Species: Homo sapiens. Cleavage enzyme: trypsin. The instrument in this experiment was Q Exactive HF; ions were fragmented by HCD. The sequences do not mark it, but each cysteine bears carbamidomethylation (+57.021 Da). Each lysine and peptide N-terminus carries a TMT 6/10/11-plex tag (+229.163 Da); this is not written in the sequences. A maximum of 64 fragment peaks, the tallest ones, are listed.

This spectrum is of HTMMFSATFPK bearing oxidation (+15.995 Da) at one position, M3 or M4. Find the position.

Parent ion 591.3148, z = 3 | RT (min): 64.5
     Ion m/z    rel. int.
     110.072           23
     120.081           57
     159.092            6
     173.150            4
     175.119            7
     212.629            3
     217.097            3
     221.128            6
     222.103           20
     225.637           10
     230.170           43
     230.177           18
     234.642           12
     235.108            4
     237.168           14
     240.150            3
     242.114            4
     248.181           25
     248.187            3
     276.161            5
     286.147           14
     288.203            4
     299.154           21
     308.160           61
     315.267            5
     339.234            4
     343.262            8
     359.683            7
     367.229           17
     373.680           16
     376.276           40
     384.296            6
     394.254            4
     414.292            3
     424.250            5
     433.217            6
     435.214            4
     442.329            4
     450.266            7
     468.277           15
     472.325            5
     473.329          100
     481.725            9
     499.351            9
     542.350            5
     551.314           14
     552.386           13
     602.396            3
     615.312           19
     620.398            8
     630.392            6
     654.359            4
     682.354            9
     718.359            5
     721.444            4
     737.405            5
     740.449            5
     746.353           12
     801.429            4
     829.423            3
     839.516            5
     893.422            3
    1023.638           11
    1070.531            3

It sits on M3: HTM[Oxidation]MFSATFPK. M3 accounts for b3^2 at 308.160 and b3 at 615.312, which M4 cannot do.

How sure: 0.99
Matched peaks: y1 = 376.276 | y2 = 473.329 | y2^2 = 237.168 | y3 = 620.398 | y4 = 721.444 | b1 = 367.229 | b2 = 468.277 | b2^2 = 234.642 | b3 = 615.312 | b3^2 = 308.160 | b4 = 746.353 | b4^2 = 373.680 | b5 = 893.422 | b2-H2O = 450.266 | b2-H2O^2 = 225.637 | b3-CH4SO = 551.314 | b3-H2O^2 = 299.154 | b4-CH4SO = 682.354 | b5-CH4SO = 829.423 | b6-H2O^2 = 481.725 | a1 = 339.234 | a4 = 718.359 | internal-FS-H2O = 217.097 | internal-FS = 235.108 | imm. H = 110.072 | imm. F = 120.081 | cleaved tag = 230.170